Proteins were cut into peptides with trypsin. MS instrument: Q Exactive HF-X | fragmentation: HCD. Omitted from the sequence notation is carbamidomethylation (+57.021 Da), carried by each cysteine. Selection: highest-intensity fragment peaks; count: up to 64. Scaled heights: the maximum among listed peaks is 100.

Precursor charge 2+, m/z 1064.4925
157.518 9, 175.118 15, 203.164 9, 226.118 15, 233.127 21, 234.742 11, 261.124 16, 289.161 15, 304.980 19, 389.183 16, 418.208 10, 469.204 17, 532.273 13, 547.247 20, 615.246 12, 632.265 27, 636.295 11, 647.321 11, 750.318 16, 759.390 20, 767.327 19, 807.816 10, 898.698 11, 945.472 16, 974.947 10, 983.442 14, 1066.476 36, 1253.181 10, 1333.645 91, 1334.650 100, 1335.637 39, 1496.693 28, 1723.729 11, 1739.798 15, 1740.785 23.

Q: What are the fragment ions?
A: 1334.65 is y10 iso1, 1333.65 is y10, 1496.69 is y11, 632.27 is b5, 233.13 is a2, 759.39 is y6, 547.25 is y4, 469.20 is internal PQNE, 389.18 is b3, 945.47 is y7, 261.12 is b2, 226.12 is internal PQ, 289.16 is y2, 1739.80 is y13, 175.12 is y1, 615.25 is b5-NH3, 418.21 is y3

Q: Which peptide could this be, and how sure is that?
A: YPQNEYPYQWLVEENR [high]

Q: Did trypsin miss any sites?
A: Zero missed sites.

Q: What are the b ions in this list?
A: b2, b3 and b5.